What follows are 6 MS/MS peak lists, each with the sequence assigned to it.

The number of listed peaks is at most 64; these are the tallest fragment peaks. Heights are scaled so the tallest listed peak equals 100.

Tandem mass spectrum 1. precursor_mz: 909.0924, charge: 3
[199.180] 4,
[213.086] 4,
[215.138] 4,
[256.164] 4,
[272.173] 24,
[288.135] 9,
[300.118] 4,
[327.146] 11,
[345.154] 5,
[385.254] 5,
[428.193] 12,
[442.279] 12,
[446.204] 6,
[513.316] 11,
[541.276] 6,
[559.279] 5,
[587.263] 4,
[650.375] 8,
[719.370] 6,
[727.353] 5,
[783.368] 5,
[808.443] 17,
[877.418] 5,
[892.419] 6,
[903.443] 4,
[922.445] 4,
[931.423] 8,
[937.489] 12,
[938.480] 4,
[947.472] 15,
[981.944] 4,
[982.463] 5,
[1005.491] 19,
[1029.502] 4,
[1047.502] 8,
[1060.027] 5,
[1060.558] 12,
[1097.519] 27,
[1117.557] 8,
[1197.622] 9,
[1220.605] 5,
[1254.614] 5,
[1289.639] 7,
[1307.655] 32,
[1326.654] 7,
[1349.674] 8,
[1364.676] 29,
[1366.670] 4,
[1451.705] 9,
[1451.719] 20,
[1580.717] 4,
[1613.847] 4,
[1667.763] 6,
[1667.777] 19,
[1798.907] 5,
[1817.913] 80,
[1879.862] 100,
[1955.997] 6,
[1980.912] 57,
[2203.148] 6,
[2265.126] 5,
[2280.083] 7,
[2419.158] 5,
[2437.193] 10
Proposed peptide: WTGTWITPDSESGPLC(cam)EGTHAGLPR
ID confidence: 0.99
Modifications: carbamidomethylation on C16
Explained intensity: 59%
Fragment matches:
[199.180] 4 = unknown,
[213.086] 4 = int. PD,
[215.138] 4 = int. IT,
[256.164] 4 = unknown,
[272.173] 24 = y2,
[288.135] 9 = b2,
[300.118] 4 = int. PDS,
[327.146] 11 = b3-18,
[345.154] 5 = b3,
[385.254] 5 = y3,
[428.193] 12 = b4-18,
[442.279] 12 = y4,
[446.204] 6 = b4,
[513.316] 11 = y5,
[541.276] 6 = unknown,
[559.279] 5 = unknown,
[587.263] 4 = unknown,
[650.375] 8 = y6,
[719.370] 6 = unknown,
[727.353] 5 = b6-18,
[783.368] 5 = unknown,
[808.443] 17 = y8,
[877.418] 5 = unknown,
[892.419] 6 = unknown,
[903.443] 4 = unknown,
[922.445] 4 = unknown,
[931.423] 8 = y18-18^2+,
[937.489] 12 = y9,
[938.480] 4 = unknown,
[947.472] 15 = unknown,
[981.944] 4 = unknown,
[982.463] 5 = unknown,
[1005.491] 19 = unknown,
[1029.502] 4 = unknown,
[1047.502] 8 = y20^2+,
[1060.027] 5 = unknown,
[1060.558] 12 = unknown,
[1097.519] 27 = y10,
[1117.557] 8 = unknown,
[1197.622] 9 = unknown,
[1220.605] 5 = unknown,
[1254.614] 5 = unknown,
[1289.639] 7 = y12-18,
[1307.655] 32 = y12,
[1326.654] 7 = unknown,
[1349.674] 8 = unknown,
[1364.676] 29 = y13,
[1366.670] 4 = unknown,
[1451.705] 9 = y14,
[1451.719] 20 = unknown,
[1580.717] 4 = unknown,
[1613.847] 4 = unknown,
[1667.763] 6 = unknown,
[1667.777] 19 = y16,
[1798.907] 5 = unknown,
[1817.913] 80 = unknown,
[1879.862] 100 = y18,
[1955.997] 6 = unknown,
[1980.912] 57 = y19,
[2203.148] 6 = unknown,
[2265.126] 5 = unknown,
[2280.083] 7 = y21,
[2419.158] 5 = unknown,
[2437.193] 10 = unknown

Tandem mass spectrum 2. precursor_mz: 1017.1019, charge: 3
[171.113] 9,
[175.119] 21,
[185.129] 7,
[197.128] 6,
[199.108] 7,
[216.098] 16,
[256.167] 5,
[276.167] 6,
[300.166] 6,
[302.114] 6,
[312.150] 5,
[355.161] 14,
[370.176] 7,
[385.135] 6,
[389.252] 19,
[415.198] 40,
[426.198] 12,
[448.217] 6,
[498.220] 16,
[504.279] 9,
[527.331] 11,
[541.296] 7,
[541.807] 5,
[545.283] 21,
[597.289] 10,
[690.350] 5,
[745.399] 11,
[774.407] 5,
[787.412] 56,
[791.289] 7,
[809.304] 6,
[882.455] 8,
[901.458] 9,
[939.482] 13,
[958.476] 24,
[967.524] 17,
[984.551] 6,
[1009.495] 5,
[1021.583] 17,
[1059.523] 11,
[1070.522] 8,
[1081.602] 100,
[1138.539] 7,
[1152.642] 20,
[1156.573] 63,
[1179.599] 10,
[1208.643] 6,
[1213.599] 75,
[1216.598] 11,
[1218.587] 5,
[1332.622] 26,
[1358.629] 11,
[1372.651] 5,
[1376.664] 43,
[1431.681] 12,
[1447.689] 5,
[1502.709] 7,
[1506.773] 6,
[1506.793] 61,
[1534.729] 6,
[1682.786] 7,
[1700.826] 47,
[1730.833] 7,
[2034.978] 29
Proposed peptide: TNMDEFAMGSSTENSAYGPTGNPWDLTR
ID confidence: 0.99
Modifications: none
Explained intensity: 38%
Fragment matches:
[171.113] 9 = unknown,
[175.119] 21 = y1,
[185.129] 7 = unknown,
[197.128] 6 = unknown,
[199.108] 7 = unknown,
[216.098] 16 = b2,
[256.167] 5 = unknown,
[276.167] 6 = y2,
[300.166] 6 = unknown,
[302.114] 6 = unknown,
[312.150] 5 = unknown,
[355.161] 14 = unknown,
[370.176] 7 = unknown,
[385.135] 6 = unknown,
[389.252] 19 = y3,
[415.198] 40 = int. WDL,
[426.198] 12 = unknown,
[448.217] 6 = unknown,
[498.220] 16 = unknown,
[504.279] 9 = y4,
[527.331] 11 = unknown,
[541.296] 7 = unknown,
[541.807] 5 = unknown,
[545.283] 21 = unknown,
[597.289] 10 = unknown,
[690.350] 5 = unknown,
[745.399] 11 = unknown,
[774.407] 5 = unknown,
[787.412] 56 = y6,
[791.289] 7 = unknown,
[809.304] 6 = unknown,
[882.455] 8 = unknown,
[901.458] 9 = y7,
[939.482] 13 = unknown,
[958.476] 24 = y8,
[967.524] 17 = unknown,
[984.551] 6 = unknown,
[1009.495] 5 = unknown,
[1021.583] 17 = unknown,
[1059.523] 11 = y9,
[1070.522] 8 = unknown,
[1081.602] 100 = unknown,
[1138.539] 7 = unknown,
[1152.642] 20 = unknown,
[1156.573] 63 = y10,
[1179.599] 10 = unknown,
[1208.643] 6 = unknown,
[1213.599] 75 = y11,
[1216.598] 11 = unknown,
[1218.587] 5 = unknown,
[1332.622] 26 = unknown,
[1358.629] 11 = unknown,
[1372.651] 5 = unknown,
[1376.664] 43 = y12,
[1431.681] 12 = unknown,
[1447.689] 5 = y13,
[1502.709] 7 = unknown,
[1506.773] 6 = unknown,
[1506.793] 61 = unknown,
[1534.729] 6 = y14,
[1682.786] 7 = unknown,
[1700.826] 47 = unknown,
[1730.833] 7 = unknown,
[2034.978] 29 = unknown

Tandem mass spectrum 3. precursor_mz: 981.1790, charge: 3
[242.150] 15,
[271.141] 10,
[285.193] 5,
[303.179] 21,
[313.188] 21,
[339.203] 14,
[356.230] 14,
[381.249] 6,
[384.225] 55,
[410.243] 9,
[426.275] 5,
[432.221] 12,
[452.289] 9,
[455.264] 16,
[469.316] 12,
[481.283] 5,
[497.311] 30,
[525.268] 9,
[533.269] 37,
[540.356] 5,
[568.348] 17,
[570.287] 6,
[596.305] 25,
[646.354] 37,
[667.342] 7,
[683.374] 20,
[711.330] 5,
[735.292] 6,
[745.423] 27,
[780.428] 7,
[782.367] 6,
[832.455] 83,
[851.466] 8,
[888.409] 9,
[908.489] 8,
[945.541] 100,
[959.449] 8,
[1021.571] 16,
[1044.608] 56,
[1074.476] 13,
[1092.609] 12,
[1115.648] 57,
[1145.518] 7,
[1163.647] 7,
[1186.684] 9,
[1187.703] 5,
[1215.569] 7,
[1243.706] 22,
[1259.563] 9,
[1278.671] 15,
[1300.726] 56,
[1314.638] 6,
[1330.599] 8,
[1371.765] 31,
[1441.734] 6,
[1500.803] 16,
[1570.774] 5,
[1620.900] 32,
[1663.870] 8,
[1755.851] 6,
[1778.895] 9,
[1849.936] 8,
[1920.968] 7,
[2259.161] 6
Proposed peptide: GALAAIADPAGLAADYEAGGAAVISVLTEQR
ID confidence: 0.99
Modifications: none
Explained intensity: 80%
Fragment matches:
[242.150] 15 = b3,
[271.141] 10 = unknown,
[285.193] 5 = a4,
[303.179] 21 = y2,
[313.188] 21 = b4,
[339.203] 14 = int. PAGL,
[356.230] 14 = a5,
[381.249] 6 = unknown,
[384.225] 55 = b5,
[410.243] 9 = int. PAGLA,
[426.275] 5 = unknown,
[432.221] 12 = y3,
[452.289] 9 = unknown,
[455.264] 16 = unknown,
[469.316] 12 = a6,
[481.283] 5 = unknown,
[497.311] 30 = b6,
[525.268] 9 = unknown,
[533.269] 37 = y4,
[540.356] 5 = a7,
[568.348] 17 = b7,
[570.287] 6 = unknown,
[596.305] 25 = unknown,
[646.354] 37 = y5,
[667.342] 7 = unknown,
[683.374] 20 = b8,
[711.330] 5 = unknown,
[735.292] 6 = unknown,
[745.423] 27 = y6,
[780.428] 7 = b9,
[782.367] 6 = unknown,
[832.455] 83 = y7,
[851.466] 8 = b10,
[888.409] 9 = unknown,
[908.489] 8 = b11,
[945.541] 100 = y8,
[959.449] 8 = unknown,
[1021.571] 16 = b12,
[1044.608] 56 = y9,
[1074.476] 13 = unknown,
[1092.609] 12 = b13,
[1115.648] 57 = y10,
[1145.518] 7 = unknown,
[1163.647] 7 = b14,
[1186.684] 9 = y11,
[1187.703] 5 = unknown,
[1215.569] 7 = unknown,
[1243.706] 22 = y12,
[1259.563] 9 = unknown,
[1278.671] 15 = b15,
[1300.726] 56 = y13,
[1314.638] 6 = unknown,
[1330.599] 8 = unknown,
[1371.765] 31 = y14,
[1441.734] 6 = b16,
[1500.803] 16 = y15,
[1570.774] 5 = b17,
[1620.900] 32 = unknown,
[1663.870] 8 = y16,
[1755.851] 6 = b20,
[1778.895] 9 = y17,
[1849.936] 8 = y18,
[1920.968] 7 = y19,
[2259.161] 6 = y23

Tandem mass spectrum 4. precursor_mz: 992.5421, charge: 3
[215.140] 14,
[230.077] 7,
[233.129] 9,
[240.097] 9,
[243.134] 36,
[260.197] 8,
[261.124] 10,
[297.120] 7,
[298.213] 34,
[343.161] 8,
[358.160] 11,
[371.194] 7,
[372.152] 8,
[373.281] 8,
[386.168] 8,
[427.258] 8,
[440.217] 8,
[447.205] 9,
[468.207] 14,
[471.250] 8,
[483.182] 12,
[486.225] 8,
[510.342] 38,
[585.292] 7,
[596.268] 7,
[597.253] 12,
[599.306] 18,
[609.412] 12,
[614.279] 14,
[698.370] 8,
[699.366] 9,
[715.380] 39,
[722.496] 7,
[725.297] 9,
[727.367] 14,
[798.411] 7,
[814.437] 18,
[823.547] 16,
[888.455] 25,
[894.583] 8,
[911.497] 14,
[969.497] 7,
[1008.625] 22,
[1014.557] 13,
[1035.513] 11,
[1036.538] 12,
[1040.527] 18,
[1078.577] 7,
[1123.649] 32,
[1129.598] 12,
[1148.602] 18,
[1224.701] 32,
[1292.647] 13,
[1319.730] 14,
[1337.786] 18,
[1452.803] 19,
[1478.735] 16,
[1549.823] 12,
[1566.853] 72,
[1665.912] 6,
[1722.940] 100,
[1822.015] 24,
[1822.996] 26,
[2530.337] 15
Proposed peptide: ALLEQGADIEIVGVNDLTDNATLVHLLK as its M+1 isotope
ID confidence: 0.90
Modifications: none
Explained intensity: 62%
Fragment matches:
[215.140] 14 = int. LT,
[230.077] 7 = int. ND,
[233.129] 9 = unknown,
[240.097] 9 = unknown,
[243.134] 36 = int. LE,
[260.197] 8 = y2,
[261.124] 10 = unknown,
[297.120] 7 = unknown,
[298.213] 34 = b3,
[343.161] 8 = int. NDL,
[358.160] 11 = int. DIE,
[371.194] 7 = int. LEQ,
[372.152] 8 = int. QGAD,
[373.281] 8 = y3,
[386.168] 8 = int. EQGA,
[427.258] 8 = b4,
[440.217] 8 = unknown,
[447.205] 9 = unknown,
[468.207] 14 = unknown,
[471.250] 8 = int. DIEI,
[483.182] 12 = unknown,
[486.225] 8 = unknown,
[510.342] 38 = y4,
[585.292] 7 = unknown,
[596.268] 7 = unknown,
[597.253] 12 = unknown,
[599.306] 18 = unknown,
[609.412] 12 = y5,
[614.279] 14 = unknown,
[698.370] 8 = unknown,
[699.366] 9 = unknown,
[715.380] 39 = unknown,
[722.496] 7 = y6,
[725.297] 9 = unknown,
[727.367] 14 = unknown,
[798.411] 7 = b8,
[814.437] 18 = unknown,
[823.547] 16 = y7,
[888.455] 25 = unknown,
[894.583] 8 = y8,
[911.497] 14 = b9,
[969.497] 7 = unknown,
[1008.625] 22 = y9,
[1014.557] 13 = unknown,
[1035.513] 11 = unknown,
[1036.538] 12 = unknown,
[1040.527] 18 = b10,
[1078.577] 7 = unknown,
[1123.649] 32 = y10,
[1129.598] 12 = unknown,
[1148.602] 18 = unknown,
[1224.701] 32 = y11,
[1292.647] 13 = b25-18^2+,
[1319.730] 14 = unknown,
[1337.786] 18 = y12,
[1452.803] 19 = y13,
[1478.735] 16 = unknown,
[1549.823] 12 = y14-17,
[1566.853] 72 = y14,
[1665.912] 6 = y15,
[1722.940] 100 = y16,
[1822.015] 24 = y17,
[1822.996] 26 = unknown,
[2530.337] 15 = y24-18

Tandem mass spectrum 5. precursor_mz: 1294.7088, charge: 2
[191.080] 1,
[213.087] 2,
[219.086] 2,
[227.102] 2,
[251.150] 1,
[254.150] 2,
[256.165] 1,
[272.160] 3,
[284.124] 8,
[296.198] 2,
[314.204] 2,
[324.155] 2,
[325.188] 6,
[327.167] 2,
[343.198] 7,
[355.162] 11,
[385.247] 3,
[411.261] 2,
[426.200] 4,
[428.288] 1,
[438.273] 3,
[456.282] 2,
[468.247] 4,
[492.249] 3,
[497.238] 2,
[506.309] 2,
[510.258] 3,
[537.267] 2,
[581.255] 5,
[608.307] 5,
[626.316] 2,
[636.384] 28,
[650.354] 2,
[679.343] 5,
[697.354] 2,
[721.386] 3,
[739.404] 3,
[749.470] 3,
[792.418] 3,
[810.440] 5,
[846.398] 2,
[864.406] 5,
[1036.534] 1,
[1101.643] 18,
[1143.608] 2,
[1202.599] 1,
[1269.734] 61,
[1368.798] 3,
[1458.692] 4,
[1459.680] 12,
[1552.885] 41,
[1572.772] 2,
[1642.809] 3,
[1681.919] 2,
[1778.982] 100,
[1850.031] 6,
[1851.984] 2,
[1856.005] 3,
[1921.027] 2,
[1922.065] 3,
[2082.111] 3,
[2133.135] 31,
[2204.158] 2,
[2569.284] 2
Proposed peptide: LSLAAPDAAPEPSVPAPPSALPPGPLR
ID confidence: 0.99
Modifications: none
Explained intensity: 81%
Fragment matches:
[191.080] 1 = unknown,
[213.087] 2 = int. PD,
[219.086] 2 = unknown,
[227.102] 2 = int. PE,
[251.150] 1 = unknown,
[254.150] 2 = int. SLA-18,
[256.165] 1 = int. LAA,
[272.160] 3 = int. SLA,
[284.124] 8 = int. APD,
[296.198] 2 = b3-18,
[314.204] 2 = b3,
[324.155] 2 = int. PEP,
[325.188] 6 = unknown,
[327.167] 2 = unknown,
[343.198] 7 = int. SLAA,
[355.162] 11 = int. AAPD,
[385.247] 3 = b4,
[411.261] 2 = unknown,
[426.200] 4 = unknown,
[428.288] 1 = a5,
[438.273] 3 = b5-18,
[456.282] 2 = b5,
[468.247] 4 = unknown,
[492.249] 3 = unknown,
[497.238] 2 = unknown,
[506.309] 2 = unknown,
[510.258] 3 = int. PEPSV,
[537.267] 2 = unknown,
[581.255] 5 = int. PDAAPE,
[608.307] 5 = unknown,
[626.316] 2 = unknown,
[636.384] 28 = y6,
[650.354] 2 = b7-18,
[679.343] 5 = unknown,
[697.354] 2 = unknown,
[721.386] 3 = b8-18,
[739.404] 3 = b8,
[749.470] 3 = y7,
[792.418] 3 = b9-18,
[810.440] 5 = b9,
[846.398] 2 = unknown,
[864.406] 5 = unknown,
[1036.534] 1 = b11,
[1101.643] 18 = y11,
[1143.608] 2 = unknown,
[1202.599] 1 = b13-18,
[1269.734] 61 = y13,
[1368.798] 3 = y14,
[1458.692] 4 = unknown,
[1459.680] 12 = unknown,
[1552.885] 41 = y16,
[1572.772] 2 = unknown,
[1642.809] 3 = unknown,
[1681.919] 2 = y17,
[1778.982] 100 = y18,
[1850.031] 6 = y19,
[1851.984] 2 = unknown,
[1856.005] 3 = unknown,
[1921.027] 2 = unknown,
[1922.065] 3 = unknown,
[2082.111] 3 = unknown,
[2133.135] 31 = y22,
[2204.158] 2 = b24,
[2569.284] 2 = unknown

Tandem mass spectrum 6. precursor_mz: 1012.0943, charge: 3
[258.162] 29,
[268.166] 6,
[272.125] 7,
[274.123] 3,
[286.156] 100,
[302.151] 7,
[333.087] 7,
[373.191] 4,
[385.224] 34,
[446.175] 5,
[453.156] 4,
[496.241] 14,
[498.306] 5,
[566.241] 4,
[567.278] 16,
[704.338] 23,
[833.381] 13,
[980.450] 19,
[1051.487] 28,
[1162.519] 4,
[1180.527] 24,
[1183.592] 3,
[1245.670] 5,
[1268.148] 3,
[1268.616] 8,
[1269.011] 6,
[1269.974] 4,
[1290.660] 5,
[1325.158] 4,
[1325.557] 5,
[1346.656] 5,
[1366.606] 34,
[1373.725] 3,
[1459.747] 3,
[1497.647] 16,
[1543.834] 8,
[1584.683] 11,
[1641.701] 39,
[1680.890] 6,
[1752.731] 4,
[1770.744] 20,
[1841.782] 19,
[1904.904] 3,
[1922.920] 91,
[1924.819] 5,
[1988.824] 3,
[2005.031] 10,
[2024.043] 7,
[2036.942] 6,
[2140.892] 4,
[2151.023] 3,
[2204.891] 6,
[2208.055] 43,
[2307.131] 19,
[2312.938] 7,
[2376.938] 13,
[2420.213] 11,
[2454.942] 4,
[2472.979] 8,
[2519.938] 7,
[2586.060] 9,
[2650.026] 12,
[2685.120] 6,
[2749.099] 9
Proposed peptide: VWVLC(cam)GDSEM(ox)AEGSMWEAFEHAGYEK
ID confidence: 0.99
Modifications: carbamidomethylation on C5 and oxidation on M10
Explained intensity: 63%
Fragment matches:
[258.162] 29 = a2,
[268.166] 6 = unknown,
[272.125] 7 = unknown,
[274.123] 3 = int. LC(cam),
[286.156] 100 = b2,
[302.151] 7 = unknown,
[333.087] 7 = int. C(cam)GD,
[373.191] 4 = int. VLC(cam),
[385.224] 34 = b3,
[446.175] 5 = int. LC(cam)GD,
[453.156] 4 = unknown,
[496.241] 14 = y4,
[498.306] 5 = b4,
[566.241] 4 = unknown,
[567.278] 16 = y5,
[704.338] 23 = y6,
[833.381] 13 = y7,
[980.450] 19 = y8,
[1051.487] 28 = y9,
[1162.519] 4 = y10-18,
[1180.527] 24 = y10,
[1183.592] 3 = unknown,
[1245.670] 5 = unknown,
[1268.148] 3 = unknown,
[1268.616] 8 = unknown,
[1269.011] 6 = unknown,
[1269.974] 4 = unknown,
[1290.660] 5 = unknown,
[1325.158] 4 = unknown,
[1325.557] 5 = unknown,
[1346.656] 5 = unknown,
[1366.606] 34 = y11,
[1373.725] 3 = unknown,
[1459.747] 3 = unknown,
[1497.647] 16 = y12,
[1543.834] 8 = unknown,
[1584.683] 11 = y13,
[1641.701] 39 = y14,
[1680.890] 6 = unknown,
[1752.731] 4 = y15-18,
[1770.744] 20 = y15,
[1841.782] 19 = y16,
[1904.904] 3 = unknown,
[1922.920] 91 = unknown,
[1924.819] 5 = y17-64,
[1988.824] 3 = y17,
[2005.031] 10 = unknown,
[2024.043] 7 = unknown,
[2036.942] 6 = unknown,
[2140.892] 4 = y19-64,
[2151.023] 3 = unknown,
[2204.891] 6 = y19,
[2208.055] 43 = unknown,
[2307.131] 19 = unknown,
[2312.938] 7 = b20-18,
[2376.938] 13 = y21,
[2420.213] 11 = unknown,
[2454.942] 4 = unknown,
[2472.979] 8 = y22-64,
[2519.938] 7 = y22-17,
[2586.060] 9 = y23-64,
[2650.026] 12 = unknown,
[2685.120] 6 = y24-64,
[2749.099] 9 = unknown

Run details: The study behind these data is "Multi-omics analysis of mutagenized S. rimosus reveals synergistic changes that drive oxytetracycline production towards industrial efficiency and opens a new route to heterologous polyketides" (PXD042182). Taxon: Streptomyces rimosus subsp. rimosus. The digesting enzyme was trypsin. Acquisition was done on Q Exactive HF. Where isotope peaks gave a fragment's charge, it was converted to its singly charged m/z.